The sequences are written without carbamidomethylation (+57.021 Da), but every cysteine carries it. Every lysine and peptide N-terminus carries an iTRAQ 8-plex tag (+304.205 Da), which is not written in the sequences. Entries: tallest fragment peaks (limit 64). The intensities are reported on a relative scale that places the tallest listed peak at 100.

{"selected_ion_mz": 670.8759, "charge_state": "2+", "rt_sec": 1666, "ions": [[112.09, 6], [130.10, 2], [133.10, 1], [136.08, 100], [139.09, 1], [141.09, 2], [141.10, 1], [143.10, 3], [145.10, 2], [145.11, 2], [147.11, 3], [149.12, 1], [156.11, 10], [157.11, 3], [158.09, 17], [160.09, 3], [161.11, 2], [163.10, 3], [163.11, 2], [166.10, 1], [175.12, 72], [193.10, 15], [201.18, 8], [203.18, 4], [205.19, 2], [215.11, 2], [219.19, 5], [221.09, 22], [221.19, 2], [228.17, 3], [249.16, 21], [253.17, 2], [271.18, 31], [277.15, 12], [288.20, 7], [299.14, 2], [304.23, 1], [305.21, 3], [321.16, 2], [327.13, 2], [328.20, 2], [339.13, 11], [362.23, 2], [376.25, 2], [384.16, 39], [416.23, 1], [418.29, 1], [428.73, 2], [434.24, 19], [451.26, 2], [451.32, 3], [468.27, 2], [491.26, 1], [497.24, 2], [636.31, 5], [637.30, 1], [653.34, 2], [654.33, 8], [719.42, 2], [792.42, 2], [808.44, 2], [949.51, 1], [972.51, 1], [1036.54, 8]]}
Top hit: STEGLNFLR [0.55] or SETFGQVIR [0.45]
Different peptides fit this precursor.
Fragment matches for the leading candidate: Imm-R-NH3 at 112.09, y1-H2O+ at 157.11, y1-NH3+ at 158.09, y1+ at 175.12, y2-NH3+ at 271.18, y2+ at 288.20, y7-NH3++ at 416.23, y6+ at 719.42, y8+ at 949.51, b7-NH3+ at 1036.54

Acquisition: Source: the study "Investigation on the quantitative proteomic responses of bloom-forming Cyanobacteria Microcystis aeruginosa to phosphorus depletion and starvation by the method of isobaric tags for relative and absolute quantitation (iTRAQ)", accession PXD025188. Sample organism: Microcystis aeruginosa. Sample details: strain: FACHB-905; material: cells; medium: BG-11 with varied phosphorus; time: 7 days; mixed conditions: phosphorus 5.4 mg/L (2 replicates), 0.054 mg/L (3 replicates), 0 mg/L (3 replicates); fraction: SCX fraction 5. The protease here was trypsin. The instrument in this experiment was Q Exactive HF; ions were fragmented by HCD.